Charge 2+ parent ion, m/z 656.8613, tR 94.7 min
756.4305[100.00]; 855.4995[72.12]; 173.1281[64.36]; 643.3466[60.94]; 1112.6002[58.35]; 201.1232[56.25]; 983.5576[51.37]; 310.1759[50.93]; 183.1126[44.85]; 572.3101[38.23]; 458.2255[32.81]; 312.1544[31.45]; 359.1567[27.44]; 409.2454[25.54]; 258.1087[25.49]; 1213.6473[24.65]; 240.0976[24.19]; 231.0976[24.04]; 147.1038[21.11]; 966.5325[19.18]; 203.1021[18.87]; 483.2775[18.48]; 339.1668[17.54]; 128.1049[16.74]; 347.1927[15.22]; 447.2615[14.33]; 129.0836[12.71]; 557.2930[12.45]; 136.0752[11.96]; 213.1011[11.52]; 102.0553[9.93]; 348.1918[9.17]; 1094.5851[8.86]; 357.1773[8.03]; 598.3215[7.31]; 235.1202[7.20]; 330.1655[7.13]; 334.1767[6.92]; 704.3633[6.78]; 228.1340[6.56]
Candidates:
  VTEQVLAYVYK (99%)
Molecular formula: C62H97N13O18; Monoisotopic mass: 1311.7075 Da; Precursor mass error: +0.5 ppm; Intensity explained: 90%; Cleavages seen: 9 of 10; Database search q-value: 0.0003; Organism: Heligmosomoides polygyrus; Precursor neutral mass: 1311.708 Da
Peak annotations: 102.0553 immonium E, 136.0752 immonium Y, 173.1281 a2, 183.1126 b2-H2O, 201.1232 b2, 203.1021 int(TE-CO), 228.1340 int(QV), 231.0976 int(TE), 240.0976 int(EQ-H2O), 258.1087 int(EQ), 310.1759 y2, 312.1544 b3-H2O, 330.1655 b3, 334.1767 int(AYV), 339.1668 int(EQV-H2O), 348.1918 int(LAY), 357.1773 int(EQV), 359.1567 int(TEQ), 409.2454 y3, 447.2615 int(VLAY), 458.2255 b4, 557.2930 b5, 572.3101 y4, 598.3215 y10-H2O^2, 643.3466 y5, 756.4305 y6, 855.4995 y7, 966.5325 y8-NH3, 983.5576 y8, 1094.5851 y9-H2O, 1112.6002 y9, 1213.6473 y10

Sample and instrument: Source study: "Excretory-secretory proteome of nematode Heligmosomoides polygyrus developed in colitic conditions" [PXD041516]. The sample comes from Heligmosomoides polygyrus bakeri. Conditions of this sample: material: excretory-secretory products; time: L4 stage (6 days post infection). Cleaved with trypsin. Spectrometer: LTQ Orbitrap Elite.